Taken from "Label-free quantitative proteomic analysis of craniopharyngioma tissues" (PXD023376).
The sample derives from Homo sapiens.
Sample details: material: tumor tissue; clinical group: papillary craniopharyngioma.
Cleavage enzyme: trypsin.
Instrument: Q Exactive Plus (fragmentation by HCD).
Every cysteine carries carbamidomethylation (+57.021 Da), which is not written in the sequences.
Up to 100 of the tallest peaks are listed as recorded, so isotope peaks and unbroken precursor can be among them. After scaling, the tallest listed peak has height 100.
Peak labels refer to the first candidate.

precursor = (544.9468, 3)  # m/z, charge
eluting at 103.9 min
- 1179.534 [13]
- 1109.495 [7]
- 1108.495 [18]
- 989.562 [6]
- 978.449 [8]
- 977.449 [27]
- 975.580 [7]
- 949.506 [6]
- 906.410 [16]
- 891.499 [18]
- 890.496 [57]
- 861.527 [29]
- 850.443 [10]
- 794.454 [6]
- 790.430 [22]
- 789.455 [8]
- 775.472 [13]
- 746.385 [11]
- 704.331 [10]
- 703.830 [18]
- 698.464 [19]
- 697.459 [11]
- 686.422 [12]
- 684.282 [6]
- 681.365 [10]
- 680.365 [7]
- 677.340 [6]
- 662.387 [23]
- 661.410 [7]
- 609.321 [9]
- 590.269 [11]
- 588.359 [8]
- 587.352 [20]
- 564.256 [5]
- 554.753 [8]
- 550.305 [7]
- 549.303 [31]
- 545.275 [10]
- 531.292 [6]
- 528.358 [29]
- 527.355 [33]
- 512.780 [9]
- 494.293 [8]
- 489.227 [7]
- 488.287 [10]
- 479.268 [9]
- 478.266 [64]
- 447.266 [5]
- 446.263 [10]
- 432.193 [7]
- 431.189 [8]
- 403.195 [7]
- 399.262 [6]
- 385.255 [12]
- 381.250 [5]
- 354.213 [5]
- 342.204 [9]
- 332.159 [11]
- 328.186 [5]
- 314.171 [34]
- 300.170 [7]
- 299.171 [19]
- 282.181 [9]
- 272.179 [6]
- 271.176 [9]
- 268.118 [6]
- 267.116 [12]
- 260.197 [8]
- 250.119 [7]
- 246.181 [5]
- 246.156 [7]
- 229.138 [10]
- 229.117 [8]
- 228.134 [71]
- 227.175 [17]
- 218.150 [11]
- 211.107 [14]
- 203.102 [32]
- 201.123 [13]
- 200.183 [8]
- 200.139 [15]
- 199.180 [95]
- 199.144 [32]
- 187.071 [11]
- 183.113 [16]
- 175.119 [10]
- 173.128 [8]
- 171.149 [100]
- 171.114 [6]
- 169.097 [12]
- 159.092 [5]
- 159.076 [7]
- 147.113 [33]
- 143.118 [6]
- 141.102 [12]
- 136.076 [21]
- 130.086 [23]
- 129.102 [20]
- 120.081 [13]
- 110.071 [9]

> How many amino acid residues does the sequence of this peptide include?
Residue count: 15.

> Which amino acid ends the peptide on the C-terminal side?
Lysine (K).

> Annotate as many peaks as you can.
  147.11 y(1)
  260.20 y(2)
  494.29 y(4)
  609.32 y(5)
  746.39 y(6)
  906.41 y(7)
  977.45 y(8)
  489.23 y(8)^2+
  1108.50 y(9)
  554.75 y(9)^2+
  1179.53 y(10)
  590.27 y(10)^2+
  703.83 y(13)^2+
  227.18 b(2)
  129.10 y(1)-H2O
  130.09 y(1)-NH3
  199.18 a(2)
  228.13 int IGG
  299.17 int GGLA
  110.07 immonium H
  120.08 immonium F
  200.18 a(2) 13C
  229.14 int IGG 13C
  704.33 y(13)^2+ 13C
  978.45 y(8) 13C
  1109.50 y(9) 13C

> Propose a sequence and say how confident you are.
LIGGLAMACHDSFLK 99%

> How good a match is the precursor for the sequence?
Using the theoretical m/z of 544.9461, one obtains an error of +1.3 ppm.